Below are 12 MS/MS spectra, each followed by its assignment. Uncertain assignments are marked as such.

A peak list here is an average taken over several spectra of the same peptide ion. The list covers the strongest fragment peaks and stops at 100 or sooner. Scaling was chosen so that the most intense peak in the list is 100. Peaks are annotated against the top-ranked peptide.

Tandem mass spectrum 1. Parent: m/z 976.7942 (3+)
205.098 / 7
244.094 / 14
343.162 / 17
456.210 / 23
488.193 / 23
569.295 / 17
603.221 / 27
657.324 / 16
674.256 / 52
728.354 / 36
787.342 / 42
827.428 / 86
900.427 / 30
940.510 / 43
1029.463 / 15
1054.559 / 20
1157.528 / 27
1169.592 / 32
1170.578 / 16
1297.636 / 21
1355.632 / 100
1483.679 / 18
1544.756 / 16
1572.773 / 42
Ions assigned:
ion	m/z
y_13	1355.632
b_7	827.428
y_6	674.256
b_8	940.510
y_7	787.342
b_6	728.354
y_8	900.427
y_5	603.221
y_11	1157.528
PTGAE internal	456.210
y_4	488.193
y_15	1483.679
PTGAEL internal	569.295
b_10	1170.578
b_5	657.324
y_9	1029.463
DQ internal	244.094
FG internal	205.098
Putative IDs:
#1 EREELAVIN(deam)DQFGAPTGAELLADC(cam)TAH [95%]
Backbone bonds with an ion: 14 of 26
From protein: dTDP-4-dehydrorhamnose reductase (rfbD, P37760)
Residues: 172-198

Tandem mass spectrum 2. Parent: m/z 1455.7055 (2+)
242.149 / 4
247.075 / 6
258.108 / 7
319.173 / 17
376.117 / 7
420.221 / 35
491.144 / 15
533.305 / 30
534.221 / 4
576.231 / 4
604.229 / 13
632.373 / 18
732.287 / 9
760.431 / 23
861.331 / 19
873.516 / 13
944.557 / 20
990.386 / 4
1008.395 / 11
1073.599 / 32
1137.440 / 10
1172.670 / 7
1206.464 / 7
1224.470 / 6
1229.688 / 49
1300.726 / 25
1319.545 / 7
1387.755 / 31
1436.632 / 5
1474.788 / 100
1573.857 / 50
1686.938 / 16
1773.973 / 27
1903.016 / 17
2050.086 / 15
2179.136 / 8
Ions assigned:
ion	m/z
y_15	1474.788
y_16	1573.857
y_12	1229.688
y_4	420.221
y_10	1073.599
y_14	1387.755
y_5	533.305
y_18	1773.973
y_13	1300.726
y_7	760.431
y_9	944.557
b_7	861.331
y_6	632.373
y_19	1903.016
y_3	319.173
y_17	1686.938
y_20	2050.086
b_4	491.144
b_5	604.229
y_8	873.516
b_8	1008.395
b_9	1137.440
b_6	732.287
y_21	2179.136
b_11-H2O	1319.545
y_11	1172.670
b_10-H2O	1206.464
b_3	376.117
QE internal	258.108
b_10	1224.470
b_2	247.075
b_12	1436.632
a_5	576.231
QEFE internal	534.221
LQ internal	242.149
b_8-H2O	990.386
Putative IDs:
#1 DMEDLQEFESLVSSAGVEALQVITGSR [99%]
Backbone bonds with an ion: 23 of 26
From protein: GTPase HflX (hflX, P25519)
Residues: 23-49

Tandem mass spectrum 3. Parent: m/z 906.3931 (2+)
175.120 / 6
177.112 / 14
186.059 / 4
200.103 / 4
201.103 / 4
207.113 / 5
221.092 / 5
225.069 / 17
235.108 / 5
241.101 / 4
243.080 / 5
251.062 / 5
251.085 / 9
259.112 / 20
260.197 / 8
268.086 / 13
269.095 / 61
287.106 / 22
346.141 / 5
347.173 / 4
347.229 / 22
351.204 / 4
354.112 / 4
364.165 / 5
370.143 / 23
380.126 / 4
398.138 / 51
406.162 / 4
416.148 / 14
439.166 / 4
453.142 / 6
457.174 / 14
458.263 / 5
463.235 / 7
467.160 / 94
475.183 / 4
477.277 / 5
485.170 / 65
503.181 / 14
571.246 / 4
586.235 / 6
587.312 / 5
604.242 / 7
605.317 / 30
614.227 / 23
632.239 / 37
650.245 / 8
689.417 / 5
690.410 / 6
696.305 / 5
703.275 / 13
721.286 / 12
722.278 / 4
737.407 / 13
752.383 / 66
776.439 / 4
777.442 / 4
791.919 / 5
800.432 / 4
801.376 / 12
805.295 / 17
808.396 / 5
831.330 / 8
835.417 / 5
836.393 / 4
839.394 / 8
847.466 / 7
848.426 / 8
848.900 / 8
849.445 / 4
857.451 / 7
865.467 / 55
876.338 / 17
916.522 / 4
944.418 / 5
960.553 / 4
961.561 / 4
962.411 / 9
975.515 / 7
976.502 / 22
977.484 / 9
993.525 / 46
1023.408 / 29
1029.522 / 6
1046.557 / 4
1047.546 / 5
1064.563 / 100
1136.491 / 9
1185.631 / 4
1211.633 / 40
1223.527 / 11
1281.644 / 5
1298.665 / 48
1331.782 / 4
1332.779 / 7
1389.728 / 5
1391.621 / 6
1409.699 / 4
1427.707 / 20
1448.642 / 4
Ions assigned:
ion	m/z
y_8	1023.408
y_6	805.295
y_7	876.338
y_10	1223.527
y_9	1136.491
y_12	1391.621
y_1	175.120
b_3-H2O	346.141
y_12++	696.305
y_13	1448.642
b_6-H2O	571.246
Putative IDs:
#1 EAYGPASIFAGSY(ph)GWR [90%]
Backbone bonds with an ion: 8 of 15
From protein: Biotin sulfoxide reductase (bisC, P20099)
Residues: 103-118

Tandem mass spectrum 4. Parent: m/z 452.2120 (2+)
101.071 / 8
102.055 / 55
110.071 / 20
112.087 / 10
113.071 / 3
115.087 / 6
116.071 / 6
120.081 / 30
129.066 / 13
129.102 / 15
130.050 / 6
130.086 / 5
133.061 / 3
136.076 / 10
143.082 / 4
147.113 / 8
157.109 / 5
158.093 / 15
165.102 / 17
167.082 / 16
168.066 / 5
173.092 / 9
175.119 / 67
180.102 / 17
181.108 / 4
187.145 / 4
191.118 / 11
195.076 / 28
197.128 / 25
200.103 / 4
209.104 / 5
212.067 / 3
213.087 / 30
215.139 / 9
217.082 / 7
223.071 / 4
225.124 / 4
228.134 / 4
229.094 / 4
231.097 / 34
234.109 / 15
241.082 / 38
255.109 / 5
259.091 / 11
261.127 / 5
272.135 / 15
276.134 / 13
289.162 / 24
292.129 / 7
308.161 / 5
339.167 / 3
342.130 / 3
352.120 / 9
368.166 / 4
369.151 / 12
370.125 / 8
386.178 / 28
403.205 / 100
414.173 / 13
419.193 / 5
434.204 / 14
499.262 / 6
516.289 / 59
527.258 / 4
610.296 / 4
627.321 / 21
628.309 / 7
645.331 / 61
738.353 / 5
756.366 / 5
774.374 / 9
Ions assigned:
ion	m/z
y_3	403.205
y_1	175.119
y_5	645.331
y_4	516.289
a_1	102.055
b_2-H2O	241.082
a_2	231.097
y_3-NH3	386.178
y_2	289.162
y_5-H2O	627.321
y_1-NH3	158.093
y_2-NH3	272.135
b_2	259.091
immonium R-NH3	112.087
y_6	774.374
b_3-H2O	370.125
y_5-NH3	628.309
y_4-NH3	499.262
y_1-H2O	157.109
y_6-H2O	756.366
NN internal	229.094
IN internal	228.134
Putative IDs:
#1 EEEINNR [99%]
Backbone bonds with an ion: 6 of 6
From protein: Dihydroneopterin triphosphate 2'-epimerase (folX, P0AC19)
Residues: 23-29

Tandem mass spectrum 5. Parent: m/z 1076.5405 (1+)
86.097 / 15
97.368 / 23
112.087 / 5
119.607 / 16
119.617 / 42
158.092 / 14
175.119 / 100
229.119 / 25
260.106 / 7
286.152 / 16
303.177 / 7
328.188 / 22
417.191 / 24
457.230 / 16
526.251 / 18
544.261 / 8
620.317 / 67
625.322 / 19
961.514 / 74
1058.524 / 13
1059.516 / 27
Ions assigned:
ion	m/z
y_1	175.119
y_8	961.514
y_5	620.317
parent-NH3	1059.516
b_2	229.119
b_3	328.188
b_6-H2O	625.322
b_5-H2O	526.251
b_4	457.230
immonium L/I	86.097
parent-H2O	1058.524
b_5	544.261
MQ internal	260.106
y_2	303.177
immonium R-NH3	112.087
Putative IDs:
#1 DLVESVMQR [99%]
Backbone bonds with an ion: 7 of 8
From protein: Isoleucine--tRNA ligase (ileS, P00956)
Residues: 276-284

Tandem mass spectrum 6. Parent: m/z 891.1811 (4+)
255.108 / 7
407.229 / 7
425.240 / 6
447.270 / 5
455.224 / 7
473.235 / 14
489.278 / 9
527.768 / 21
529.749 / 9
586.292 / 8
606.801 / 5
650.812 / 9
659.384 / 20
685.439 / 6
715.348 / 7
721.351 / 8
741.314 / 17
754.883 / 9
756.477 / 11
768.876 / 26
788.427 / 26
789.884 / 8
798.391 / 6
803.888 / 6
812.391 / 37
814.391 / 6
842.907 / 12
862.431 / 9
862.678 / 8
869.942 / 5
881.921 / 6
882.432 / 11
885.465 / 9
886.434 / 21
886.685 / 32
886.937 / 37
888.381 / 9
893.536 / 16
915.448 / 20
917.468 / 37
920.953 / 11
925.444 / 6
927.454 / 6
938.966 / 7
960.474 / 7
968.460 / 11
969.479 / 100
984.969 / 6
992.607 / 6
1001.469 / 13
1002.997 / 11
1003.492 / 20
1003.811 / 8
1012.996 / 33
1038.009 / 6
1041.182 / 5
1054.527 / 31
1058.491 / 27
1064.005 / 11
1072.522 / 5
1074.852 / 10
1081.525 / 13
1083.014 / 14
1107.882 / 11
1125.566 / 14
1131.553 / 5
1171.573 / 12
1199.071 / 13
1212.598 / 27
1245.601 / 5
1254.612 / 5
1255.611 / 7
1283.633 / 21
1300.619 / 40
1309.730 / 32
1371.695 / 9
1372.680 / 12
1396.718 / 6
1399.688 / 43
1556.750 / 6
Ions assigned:
ion	m/z
y_19++	969.479
parent-H2O++++ isotope	886.937
y_8	917.468
y_20++	1012.996
parent-H2O++++	886.685
y_9	1054.527
y_11	1212.598
y_7	788.427
y_9++	527.768
y_12	1283.633
y_6	659.384
b_19++	1003.492
y_10	1125.566
y_21++	1081.525
y_16++	842.907
y_18++	920.953
y_32++++	862.431
y_4	489.278
y_21+++	721.351
y_32++++ isotope	862.678
y_19-H2O++	960.474
b_2-H2O	255.108
y_13	1396.718
y_14	1556.750
y_15++	814.391
y_11++	606.801
b_24-H2O++	1245.601
y_21-H2O++	1072.522
Putative IDs:
#1 DR(cit)PEQDFLGIEVHSPGVGAC(cam)LASAHEEGLSNLR [55%]
#2 DRPEQ(deam)DFLGIEVHSPGVGAC(cam)LASAHEEGLSNLR [45%]
Same sequence; the site is what is uncertain.
From protein: tRNA (guanine-N(7)-)-methyltransferase (trmB, P0A8I5)
Residues: 84-116

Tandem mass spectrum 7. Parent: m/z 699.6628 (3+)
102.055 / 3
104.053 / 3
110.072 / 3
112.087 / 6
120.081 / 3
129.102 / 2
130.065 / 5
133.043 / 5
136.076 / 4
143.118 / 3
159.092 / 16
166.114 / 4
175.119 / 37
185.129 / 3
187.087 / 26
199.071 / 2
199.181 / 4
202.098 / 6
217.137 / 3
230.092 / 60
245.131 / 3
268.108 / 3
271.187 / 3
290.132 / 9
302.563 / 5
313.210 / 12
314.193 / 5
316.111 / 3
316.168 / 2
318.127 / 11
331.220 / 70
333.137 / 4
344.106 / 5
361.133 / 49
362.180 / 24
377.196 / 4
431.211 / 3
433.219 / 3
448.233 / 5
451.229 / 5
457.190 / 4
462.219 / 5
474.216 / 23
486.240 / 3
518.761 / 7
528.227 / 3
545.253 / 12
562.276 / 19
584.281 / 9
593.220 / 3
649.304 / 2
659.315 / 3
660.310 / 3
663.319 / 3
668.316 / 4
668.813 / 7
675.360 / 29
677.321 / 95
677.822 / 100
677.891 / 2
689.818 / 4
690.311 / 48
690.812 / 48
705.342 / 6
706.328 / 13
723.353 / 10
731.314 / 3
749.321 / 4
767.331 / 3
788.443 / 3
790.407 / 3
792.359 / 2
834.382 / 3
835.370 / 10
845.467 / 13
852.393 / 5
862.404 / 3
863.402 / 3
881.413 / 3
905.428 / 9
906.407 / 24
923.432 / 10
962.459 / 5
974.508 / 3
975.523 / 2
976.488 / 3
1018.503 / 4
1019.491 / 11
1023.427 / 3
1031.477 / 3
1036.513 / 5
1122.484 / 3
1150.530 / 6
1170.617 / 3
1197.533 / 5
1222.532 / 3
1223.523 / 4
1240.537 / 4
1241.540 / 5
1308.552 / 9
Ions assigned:
ion	m/z
b_6	677.321
y_1	175.119
b_8	905.428
b_12	1308.552
immonium R-NH3	112.087
y_4	448.233
b_4	451.229
immonium C(cam)	133.043
b_9	962.459
y_3	377.196
a_1	102.055
immonium M	104.053
immonium H	110.072
b_7	790.407
b_10	1122.484
b_6-H2O	659.315
b_4-H2O	433.219
y_4-NH3	431.211
Putative IDs:
#1 EALHPEIDGC(cam)EGILN(deam)AMAR [99%]
Backbone bonds with an ion: 10 of 18
From protein: D-mannonate oxidoreductase (uxuB, P39160)
Residues: 99-117

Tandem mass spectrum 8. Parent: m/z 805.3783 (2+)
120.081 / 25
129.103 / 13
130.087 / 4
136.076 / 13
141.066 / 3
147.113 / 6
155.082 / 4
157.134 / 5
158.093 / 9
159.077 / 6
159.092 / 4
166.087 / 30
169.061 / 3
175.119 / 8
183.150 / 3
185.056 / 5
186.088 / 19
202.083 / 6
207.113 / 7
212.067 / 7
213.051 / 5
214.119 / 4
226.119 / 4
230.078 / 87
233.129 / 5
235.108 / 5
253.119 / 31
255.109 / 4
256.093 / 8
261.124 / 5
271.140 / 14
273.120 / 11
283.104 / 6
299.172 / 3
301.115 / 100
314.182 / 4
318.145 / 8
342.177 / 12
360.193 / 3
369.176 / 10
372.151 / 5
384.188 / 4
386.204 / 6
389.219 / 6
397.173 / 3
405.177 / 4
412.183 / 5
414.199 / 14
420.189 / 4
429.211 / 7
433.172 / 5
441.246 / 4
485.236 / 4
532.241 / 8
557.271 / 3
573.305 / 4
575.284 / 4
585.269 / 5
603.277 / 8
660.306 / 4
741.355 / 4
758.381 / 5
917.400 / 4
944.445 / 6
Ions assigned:
ion	m/z
b_3	301.115
b_2	230.078
y_2	253.119
y_1	166.087
immonium F	120.081
NA internal	186.088
b_4	414.199
GVN internal	271.140
immonium Y	136.076
GVNA internal	342.177
a_3	273.120
NA-CO internal	158.093
GPY internal	318.145
b_2-H2O	212.067
a_4	386.204
AS internal	159.077
b_3-H2O	283.104
a_2	202.083
y_2-H2O	235.108
b_2-NH3	213.051
PY internal	261.124
PY-CO internal	233.129
DGPY internal	433.172
b_5	485.236
VN internal	214.119
b_9	917.400
y_4-H2O	420.189
GP internal	155.082
NAI internal	299.172
PYV internal	360.193
AS-H2O internal	141.066
b_4-NH3	397.173
Putative IDs:
#1 DNAIADGPYVGVNASF [90%]
Backbone bonds with an ion: 7 of 15

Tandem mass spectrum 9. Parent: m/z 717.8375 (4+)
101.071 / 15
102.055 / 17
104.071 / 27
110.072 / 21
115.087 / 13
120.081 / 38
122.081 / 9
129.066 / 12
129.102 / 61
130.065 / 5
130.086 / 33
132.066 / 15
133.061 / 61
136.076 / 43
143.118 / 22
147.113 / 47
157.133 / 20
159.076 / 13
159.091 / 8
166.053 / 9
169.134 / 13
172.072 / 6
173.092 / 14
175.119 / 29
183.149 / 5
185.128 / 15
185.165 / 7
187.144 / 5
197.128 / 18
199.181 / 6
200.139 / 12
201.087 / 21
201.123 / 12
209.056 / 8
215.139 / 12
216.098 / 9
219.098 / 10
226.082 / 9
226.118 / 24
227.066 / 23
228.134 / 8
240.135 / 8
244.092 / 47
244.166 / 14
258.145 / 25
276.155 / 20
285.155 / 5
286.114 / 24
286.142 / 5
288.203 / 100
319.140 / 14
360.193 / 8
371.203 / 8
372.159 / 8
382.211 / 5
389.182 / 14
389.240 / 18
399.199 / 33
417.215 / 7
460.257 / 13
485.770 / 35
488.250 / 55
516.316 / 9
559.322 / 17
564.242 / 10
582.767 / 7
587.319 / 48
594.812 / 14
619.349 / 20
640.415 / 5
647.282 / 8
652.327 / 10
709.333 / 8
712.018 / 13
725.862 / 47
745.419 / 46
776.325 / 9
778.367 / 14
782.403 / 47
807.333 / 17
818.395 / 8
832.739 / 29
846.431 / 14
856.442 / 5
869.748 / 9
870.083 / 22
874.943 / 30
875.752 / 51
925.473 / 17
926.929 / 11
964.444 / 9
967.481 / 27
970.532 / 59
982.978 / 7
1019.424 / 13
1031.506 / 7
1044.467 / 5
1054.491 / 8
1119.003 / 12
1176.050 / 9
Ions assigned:
ion	m/z
y_1-H2O	129.102
y_22+++	875.752
y_12++	725.862
y_1	147.113
b_2	244.092
y_13++	782.403
immonium Y	136.076
immonium F	120.081
y_1-NH3	130.086
y_15++	874.943
y_21+++	832.739
y_2-H2O	258.145
b_2-NH3	227.066
y_2	276.155
y_3	389.240
y_16++	925.473
b_6	807.333
immonium E	102.055
immonium Q	101.071
y_10++	594.812
y_14++	846.431
EYRD internal	564.242
y_11++	652.327
b_2-H2O	226.082
a_2	216.098
y_17++	982.978
y_18++	1031.506
y_2-NH3++	130.065
Putative IDs:
#1 DQEYRDPDTGQLFDRESLNAELEK [99%]
Backbone bonds with an ion: 14 of 23
From protein: Serine/threonine kinase YeaG (yeaG, P0ACY3)
Residues: 516-539

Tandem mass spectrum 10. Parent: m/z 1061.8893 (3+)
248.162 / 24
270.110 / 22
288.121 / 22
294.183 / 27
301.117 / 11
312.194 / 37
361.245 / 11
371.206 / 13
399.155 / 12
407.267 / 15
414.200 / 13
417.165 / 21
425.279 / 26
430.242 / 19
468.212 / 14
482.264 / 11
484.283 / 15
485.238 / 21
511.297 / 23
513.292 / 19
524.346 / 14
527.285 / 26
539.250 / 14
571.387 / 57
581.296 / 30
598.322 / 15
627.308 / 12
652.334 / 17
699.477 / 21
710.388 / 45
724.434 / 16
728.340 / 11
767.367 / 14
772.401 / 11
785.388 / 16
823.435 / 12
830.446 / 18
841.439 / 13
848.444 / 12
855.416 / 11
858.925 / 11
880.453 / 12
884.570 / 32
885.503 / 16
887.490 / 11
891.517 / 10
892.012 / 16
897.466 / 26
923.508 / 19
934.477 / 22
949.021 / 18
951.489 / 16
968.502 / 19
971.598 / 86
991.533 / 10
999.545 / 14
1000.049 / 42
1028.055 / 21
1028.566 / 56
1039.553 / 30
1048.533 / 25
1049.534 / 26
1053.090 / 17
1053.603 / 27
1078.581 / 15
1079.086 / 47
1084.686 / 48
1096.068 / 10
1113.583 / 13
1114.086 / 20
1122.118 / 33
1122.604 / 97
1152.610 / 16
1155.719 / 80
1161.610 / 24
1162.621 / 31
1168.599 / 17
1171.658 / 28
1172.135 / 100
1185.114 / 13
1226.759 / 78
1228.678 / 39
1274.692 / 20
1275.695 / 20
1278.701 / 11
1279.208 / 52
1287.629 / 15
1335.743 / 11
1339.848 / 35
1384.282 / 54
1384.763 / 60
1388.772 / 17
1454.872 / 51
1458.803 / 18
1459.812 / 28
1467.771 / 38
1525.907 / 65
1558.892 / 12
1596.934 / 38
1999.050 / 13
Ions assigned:
ion	m/z
y_22++	1172.135
y_21++	1122.604
y_26++ isotope	1384.763
y_19++	1028.566
y_26++	1384.282
y_24++	1279.208
y_20++	1079.086
y_6	710.388
y_18++	1000.049
y_23++	1228.678
PIT internal	312.194
y_10	1162.621
y_13	1459.812
PIT-H2O internal	294.183
y_9	1049.534
PITI internal	425.279
y_8	934.477
b_3	288.121
b_3-H2O	270.110
b_4	417.165
y_11	1275.695
y_21-NH3++	1114.086
y_7-NH3	830.446
y_12	1388.772
y_17++	951.489
y_4	484.283
PITIV internal	524.346
y_3	371.206
b_8	841.439
y_18	1999.050
y_21-H2O++	1113.583
y_14	1558.892
b_8-H2O	823.435
b_6	627.308
b_4-H2O	399.155
b_7	728.340
y_16++	887.490
y_25++	1335.743
y_18-NH3++	991.533
Putative IDs:
#1 ESAEPITIVSTGPQTNVALLLN(deam)SHPELHSK [65%]
#2 ESAEPITIVSTGPQTN(deam)VALLLNSHPELHSK [30%]
Same sequence; the site is what is uncertain.

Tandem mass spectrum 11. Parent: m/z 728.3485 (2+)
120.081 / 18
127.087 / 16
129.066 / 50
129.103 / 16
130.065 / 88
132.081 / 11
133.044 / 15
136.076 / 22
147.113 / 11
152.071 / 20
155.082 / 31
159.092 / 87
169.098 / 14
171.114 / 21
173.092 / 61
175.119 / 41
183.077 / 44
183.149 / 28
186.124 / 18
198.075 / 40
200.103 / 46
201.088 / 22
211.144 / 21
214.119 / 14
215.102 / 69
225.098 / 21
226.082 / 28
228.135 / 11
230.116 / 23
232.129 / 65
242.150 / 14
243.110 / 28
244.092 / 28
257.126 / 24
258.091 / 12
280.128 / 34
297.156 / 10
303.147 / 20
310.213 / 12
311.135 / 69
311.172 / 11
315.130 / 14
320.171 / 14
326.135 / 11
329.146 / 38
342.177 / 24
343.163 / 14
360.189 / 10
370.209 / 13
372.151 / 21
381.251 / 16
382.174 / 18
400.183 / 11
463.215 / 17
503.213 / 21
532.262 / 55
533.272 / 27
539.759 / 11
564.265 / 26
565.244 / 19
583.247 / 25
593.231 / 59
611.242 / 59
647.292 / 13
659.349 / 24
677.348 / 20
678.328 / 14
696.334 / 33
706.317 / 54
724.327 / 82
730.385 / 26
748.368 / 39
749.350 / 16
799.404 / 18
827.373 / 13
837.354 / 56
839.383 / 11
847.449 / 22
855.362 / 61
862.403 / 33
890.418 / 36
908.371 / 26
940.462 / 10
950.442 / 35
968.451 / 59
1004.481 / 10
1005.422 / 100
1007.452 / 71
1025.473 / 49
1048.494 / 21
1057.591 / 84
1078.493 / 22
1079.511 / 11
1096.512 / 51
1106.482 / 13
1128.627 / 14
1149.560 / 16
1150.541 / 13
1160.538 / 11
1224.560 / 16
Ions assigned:
ion	m/z
b_7	724.327
y_2-NH3	215.102
y_2	232.129
a_2	173.092
b_8	855.362
b_6-H2O	593.231
b_9	968.451
b_6	611.242
b_8-H2O	837.354
b_7-H2O	706.317
b_11	1096.512
b_10	1025.473
b_2-H2O	183.077
b_9-H2O	950.442
a_7	696.334
a_6	583.247
GAQ internal	257.126
y_3-H2O	342.177
b_11-H2O	1078.493
b_2	201.088
b_12	1224.560
y_2-H2O	214.119
LGA internal	242.150
y_3-NH3	343.163
LGAQ internal	370.209
a_8	827.373
b_11-H2O isotope	1079.511
y_3	360.189
a_9	940.462
Putative IDs:
#1 EAEGSHIMLGAQNV [99%]
Backbone bonds with an ion: 8 of 13
From protein: Triosephosphate isomerase (tpiA, P0A858)
Residues: 53-66

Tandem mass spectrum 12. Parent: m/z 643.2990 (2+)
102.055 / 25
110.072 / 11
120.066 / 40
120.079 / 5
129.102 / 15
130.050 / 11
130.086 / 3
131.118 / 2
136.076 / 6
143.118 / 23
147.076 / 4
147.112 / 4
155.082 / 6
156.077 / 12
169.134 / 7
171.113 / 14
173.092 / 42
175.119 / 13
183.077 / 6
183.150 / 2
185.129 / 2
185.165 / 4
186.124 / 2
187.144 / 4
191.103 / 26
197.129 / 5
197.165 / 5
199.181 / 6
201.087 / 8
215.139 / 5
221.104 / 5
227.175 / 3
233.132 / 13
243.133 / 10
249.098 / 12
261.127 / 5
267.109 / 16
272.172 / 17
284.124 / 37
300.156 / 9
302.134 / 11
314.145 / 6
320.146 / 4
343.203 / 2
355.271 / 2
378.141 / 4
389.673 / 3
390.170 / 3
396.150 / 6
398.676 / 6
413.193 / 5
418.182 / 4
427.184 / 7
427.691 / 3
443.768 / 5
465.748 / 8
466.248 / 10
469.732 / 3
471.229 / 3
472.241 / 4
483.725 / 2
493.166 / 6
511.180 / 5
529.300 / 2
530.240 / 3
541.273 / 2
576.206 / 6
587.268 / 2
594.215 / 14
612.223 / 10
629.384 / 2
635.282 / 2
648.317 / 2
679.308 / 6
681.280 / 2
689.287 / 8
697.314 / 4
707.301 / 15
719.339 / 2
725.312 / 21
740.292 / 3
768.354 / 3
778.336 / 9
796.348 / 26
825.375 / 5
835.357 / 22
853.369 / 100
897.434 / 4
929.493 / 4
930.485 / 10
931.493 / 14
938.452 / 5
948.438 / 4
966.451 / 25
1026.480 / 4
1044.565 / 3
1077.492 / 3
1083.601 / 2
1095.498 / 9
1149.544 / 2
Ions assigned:
ion	m/z
b_8	853.369
y_2-H2O	173.092
y_1	120.066
b_7	796.348
y_2	191.103
a_1	102.055
b_9	966.451
GI-CO internal	143.118
b_8-H2O	835.357
b_6	725.312
b_2	267.109
b_6-H2O	707.301
GI internal	171.113
b_5-H2O	594.215
b_2-H2O	249.098
y_3-H2O	302.134
immonium H	110.072
b_5	612.223
IE internal	243.133
b_10	1095.498
b_7-H2O	778.336
GIE internal	300.156
EA internal	201.087
b_8++	427.184
b_4-H2O	493.166
b_3	396.150
EA-H2O internal	183.077
b_7++	398.676
TL-H2O internal	197.129
a_9	938.452
b_4	511.180
TL internal	215.139
a_8	825.375
b_8-H2O++	418.182
TL-CO internal	187.144
y_3	320.146
a_6	697.314
b_3-H2O	378.141
b_9-H2O	948.438
y_5-H2O	472.241
b_10-H2O	1077.492
b_7-H2O++	389.673
a_7	768.354
b_8++ isotope	427.691
b_9++	483.725
LA internal	185.129
TLAG internal	343.203
Putative IDs:
#1 EHEDTLAGIEAT [99%]
Backbone bonds with an ion: 10 of 11
From protein: Protein YciN (yciN, P0AB61)
Residues: 23-34

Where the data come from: The sample was obtained from Escherichia coli. Ion dissociation was performed by HCD.